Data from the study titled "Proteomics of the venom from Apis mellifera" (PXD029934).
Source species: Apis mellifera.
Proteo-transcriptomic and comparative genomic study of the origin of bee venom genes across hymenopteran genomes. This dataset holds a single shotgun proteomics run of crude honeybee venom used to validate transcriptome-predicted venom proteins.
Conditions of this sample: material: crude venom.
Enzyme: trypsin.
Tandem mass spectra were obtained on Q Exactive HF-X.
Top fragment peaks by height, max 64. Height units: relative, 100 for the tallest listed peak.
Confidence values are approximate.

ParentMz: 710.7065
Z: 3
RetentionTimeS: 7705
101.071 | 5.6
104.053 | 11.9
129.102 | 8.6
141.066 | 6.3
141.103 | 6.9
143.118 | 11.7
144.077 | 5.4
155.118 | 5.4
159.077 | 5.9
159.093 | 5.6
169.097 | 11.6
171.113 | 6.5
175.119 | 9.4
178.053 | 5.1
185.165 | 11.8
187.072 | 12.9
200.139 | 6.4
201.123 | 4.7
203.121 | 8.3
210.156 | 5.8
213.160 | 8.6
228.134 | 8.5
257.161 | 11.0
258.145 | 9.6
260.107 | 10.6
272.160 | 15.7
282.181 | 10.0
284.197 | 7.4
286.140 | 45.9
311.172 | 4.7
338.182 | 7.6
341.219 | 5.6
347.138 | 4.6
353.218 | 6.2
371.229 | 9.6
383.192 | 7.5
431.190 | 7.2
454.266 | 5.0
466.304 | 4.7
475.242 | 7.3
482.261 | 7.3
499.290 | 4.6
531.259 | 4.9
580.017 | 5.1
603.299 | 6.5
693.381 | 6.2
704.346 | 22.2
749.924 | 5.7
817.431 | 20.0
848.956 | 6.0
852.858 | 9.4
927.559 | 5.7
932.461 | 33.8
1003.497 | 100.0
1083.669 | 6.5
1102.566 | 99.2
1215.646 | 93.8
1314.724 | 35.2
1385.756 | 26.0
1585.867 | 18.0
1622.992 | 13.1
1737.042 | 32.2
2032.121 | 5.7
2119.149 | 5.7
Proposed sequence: ADVMQSLAVLVADLTQHYR (99%)
Modified residues: none | Chemical formula: C93H152N26O29S | Matched intensity: 73% | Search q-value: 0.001 | Source protein: Carboxypeptidase (410451, A0A7M7M5C7) | Residues: 360-378 | Taxon: Apis mellifera | Observed mass: 2129.098 Da
Ions assigned: 175.119: y1, 338.182: y2, 475.242: y3, 603.299: y4, 704.346: y5, 817.431: y6, 932.461: y7, 1003.497: y8, 1102.566: y9, 1215.646: y10, 1314.724: y11, 1385.756: y12, 693.381: y12 2+, 749.924: y13 2+, 1585.867: y14, 187.072: b2, 286.140: b3, 848.956: y15-NH3 2+, 159.077: a2, 258.145: a3, 143.118: internal-AV-CO, 171.113: internal-AV, 185.165: internal-VL-CO, 201.123: internal-SL, 213.160: internal-VL, 260.107: internal-MQ, 272.160: internal-SLA, 284.197: internal-LAV, 347.138: internal-MQS, 371.229: internal-SLAV, 101.071: immonium Q, 104.053: immonium M